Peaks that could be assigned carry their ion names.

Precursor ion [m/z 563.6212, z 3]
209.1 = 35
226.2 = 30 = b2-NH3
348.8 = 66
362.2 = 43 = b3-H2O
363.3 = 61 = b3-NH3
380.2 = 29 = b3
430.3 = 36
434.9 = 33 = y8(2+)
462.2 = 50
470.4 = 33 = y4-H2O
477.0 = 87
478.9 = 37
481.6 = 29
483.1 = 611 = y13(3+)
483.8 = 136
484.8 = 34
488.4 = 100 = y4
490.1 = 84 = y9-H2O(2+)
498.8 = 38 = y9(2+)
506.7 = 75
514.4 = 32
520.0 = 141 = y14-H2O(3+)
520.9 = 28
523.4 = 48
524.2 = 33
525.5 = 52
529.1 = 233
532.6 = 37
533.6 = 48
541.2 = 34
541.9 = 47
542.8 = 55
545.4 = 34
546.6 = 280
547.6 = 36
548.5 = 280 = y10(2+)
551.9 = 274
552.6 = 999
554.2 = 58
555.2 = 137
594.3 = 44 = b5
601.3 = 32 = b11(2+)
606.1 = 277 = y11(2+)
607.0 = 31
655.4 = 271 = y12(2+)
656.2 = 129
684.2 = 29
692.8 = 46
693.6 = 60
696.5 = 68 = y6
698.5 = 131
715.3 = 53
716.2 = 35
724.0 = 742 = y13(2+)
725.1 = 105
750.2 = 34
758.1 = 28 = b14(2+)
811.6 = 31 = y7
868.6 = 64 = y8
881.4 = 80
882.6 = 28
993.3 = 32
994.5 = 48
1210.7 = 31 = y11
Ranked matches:
#1 NQHVN[+0.9840]VQGDHASIIR 98%
Modified residues: deamidation on N5
Calculated mass: 1687.8390 Da
Precursor mass error: +1.6 ppm
Matched intensity: 44%

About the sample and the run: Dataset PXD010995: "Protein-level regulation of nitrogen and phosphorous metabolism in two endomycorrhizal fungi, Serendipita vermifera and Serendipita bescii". The sample is from Serendipita vermifera MAFF 305830. The sample: method: 2D LC-MS/MS, LTQ Orbitrap. Proteins were proteolysed with trypsin. Fragments were measured at unit resolution, so match them within 0.5 m/z.